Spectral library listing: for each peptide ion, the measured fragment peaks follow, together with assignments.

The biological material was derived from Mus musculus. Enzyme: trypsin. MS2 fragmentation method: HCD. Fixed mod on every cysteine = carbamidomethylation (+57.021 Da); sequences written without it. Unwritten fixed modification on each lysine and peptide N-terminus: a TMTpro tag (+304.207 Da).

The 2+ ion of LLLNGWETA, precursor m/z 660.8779
mass=159.0916;height=86 "immonium W"
mass=170.0600;height=3
mass=172.0717;height=4 "internal-NG"
mass=173.0921;height=7 "y2-H2O"
mass=185.0920;height=6
mass=187.0867;height=4
mass=191.1026;height=29 "y2"
mass=213.0870;height=10 "internal-ET-H2O"
mass=216.1131;height=6 "internal-GW-CO"
mass=231.0973;height=3 "internal-ET"
mass=244.1081;height=11 "internal-GW"
mass=284.1242;height=12
mass=299.1027;height=4
mass=302.1348;height=7 "y3-H2O"
mass=305.2142;height=3 "cleaved tag"
mass=313.1297;height=5
mass=316.1292;height=4 "internal-WE"
mass=341.1245;height=3
mass=358.1509;height=3 "internal-NGW"
mass=390.3037;height=5 "a1"
mass=408.2694;height=9
mass=418.2986;height=27 "b1"
mass=426.2139;height=4
mass=478.3065;height=8
mass=478.7985;height=16
mass=492.3033;height=3
mass=531.3828;height=46 "b2"
mass=644.4665;height=44 "b3"
mass=651.8719;height=3 "prec-H2O++"
mass=758.5096;height=35 "b4"
mass=797.5208;height=9 "b5-H2O"
mass=815.5307;height=100 "b5"
mass=872.5527;height=3
mass=956.5877;height=4
mass=973.6142;height=23 "a6"
mass=984.5782;height=7 "b6-NH3"
mass=1001.6034;height=31 "b6"
mass=1102.6581;height=3 "a7"
mass=1113.6256;height=3 "b7-NH3"
mass=1130.6527;height=20 "b7"
Estimated confidence: 0.99

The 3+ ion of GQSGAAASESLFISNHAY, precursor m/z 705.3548
mass=110.0713;height=28 "immonium H"
mass=119.3062;height=29
mass=119.3101;height=49
mass=119.3138;height=17
mass=120.0807;height=24 "immonium F"
mass=199.0711;height=21 "internal-SE-H2O"
mass=209.1033;height=19 "internal-HA"
mass=217.0819;height=19 "internal-SE"
mass=280.1624;height=19
mass=286.1036;height=38
mass=308.6724;height=53
mass=317.6779;height=28
mass=339.1411;height=20 "internal-SNH"
mass=353.1961;height=100
mass=388.7152;height=77
mass=390.1770;height=34 "y3"
mass=410.1792;height=21 "internal-SNHA"
mass=424.2336;height=59
mass=451.3206;height=19
mass=458.7441;height=22
mass=467.7500;height=22
mass=490.2947;height=21 "b2"
mass=504.2191;height=17 "y4"
mass=523.2648;height=32
mass=557.7767;height=18
mass=566.7818;height=32
mass=591.2516;height=72 "y5"
mass=634.3484;height=93 "b4"
mass=670.3305;height=21
mass=675.3171;height=17
mass=677.3898;height=19
mass=760.5255;height=40
mass=776.4225;height=99 "b6"
mass=847.4591;height=94 "b7"
mass=851.4046;height=87 "y7"
mass=964.4874;height=26 "y8"
mass=1051.5203;height=43 "y9"
mass=1132.5562;height=38 "b10-H2O"
mass=1180.5643;height=19 "y10"
mass=1267.5962;height=40 "y11"
Estimated confidence: 0.99

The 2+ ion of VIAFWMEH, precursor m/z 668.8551
mass=120.0807;height=12 "immonium F"
mass=156.0766;height=100 "y1"
mass=159.0915;height=25 "immonium W"
mass=210.1598;height=22
mass=227.1141;height=13
mass=249.0979;height=5
mass=267.1085;height=17 "y2-H2O"
mass=285.1194;height=11 "y2"
mass=305.2145;height=3 "cleaved tag"
mass=404.2830;height=15 "b1"
mass=416.1591;height=7 "y3"
mass=451.3210;height=11
mass=517.3660;height=8 "b2"
mass=522.3563;height=4
mass=572.8538;height=5
mass=588.4032;height=24 "b3"
mass=602.2373;height=5 "y4"
mass=620.3745;height=5
mass=621.3790;height=5
mass=707.4744;height=6 "a4"
mass=734.4630;height=6
mass=735.4713;height=42 "b4"
mass=862.4982;height=5
mass=863.5049;height=14
mass=864.5059;height=18
mass=893.5541;height=7 "a5"
mass=921.5510;height=26 "b5"
mass=962.5743;height=10
mass=963.5729;height=13
mass=1000.5843;height=4
mass=1052.5913;height=15 "b6"
mass=1098.6501;height=6
mass=1099.6534;height=11
mass=1109.6412;height=5
mass=1110.6406;height=9
mass=1175.7698;height=3
mass=1176.5581;height=4
mass=1176.7673;height=6
mass=1181.6377;height=15 "b7"
mass=1181.7842;height=4
Estimated confidence: 0.99